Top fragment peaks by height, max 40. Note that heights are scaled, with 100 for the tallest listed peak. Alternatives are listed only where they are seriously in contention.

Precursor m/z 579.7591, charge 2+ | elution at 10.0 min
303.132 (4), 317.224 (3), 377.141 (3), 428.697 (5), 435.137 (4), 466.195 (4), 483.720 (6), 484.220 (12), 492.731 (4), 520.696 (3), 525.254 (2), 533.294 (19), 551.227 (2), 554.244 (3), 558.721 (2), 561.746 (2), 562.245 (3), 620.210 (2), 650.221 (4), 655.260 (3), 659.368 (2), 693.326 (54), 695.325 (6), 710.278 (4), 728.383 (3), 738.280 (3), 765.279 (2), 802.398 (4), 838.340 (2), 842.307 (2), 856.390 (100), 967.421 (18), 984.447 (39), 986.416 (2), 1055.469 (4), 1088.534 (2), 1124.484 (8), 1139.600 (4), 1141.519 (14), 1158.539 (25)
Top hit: SSQYC[+57.0215]TDLGK 99%
Elemental formula: C47H75N13O19S | Calculated mass: 1157.5023 Da | Mass error: +1.2 ppm | Bond coverage: 5 of 9 | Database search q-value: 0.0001 | Precursor neutral mass: 1157.504 Da
Annotation: y7 at 856.390; y6 at 693.326; y8 at 984.447; y5 at 533.294; y8-NH3 at 967.421; y8-NH3²⁺ at 484.220; y8-H2O²⁺ at 483.720; y7²⁺ at 428.697; b4 at 466.195; b3 at 303.132; y8²⁺ at 492.731; y3 at 317.224; b7 at 842.307

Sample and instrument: The biological material was derived from Phytophthora nicotianae. Experimental condition: material: zoospore flagella membrane fraction; time: zoospore stage; medium: V8 liquid medium, then 2% water agar for 7 days, zoospores released in water; extract: membrane-enriched (Mem-PER), SDS-PAGE gel band in-gel tryptic digest. Peptides were produced with trypsin as the protease. Analysis was carried out on timsTOF Pro.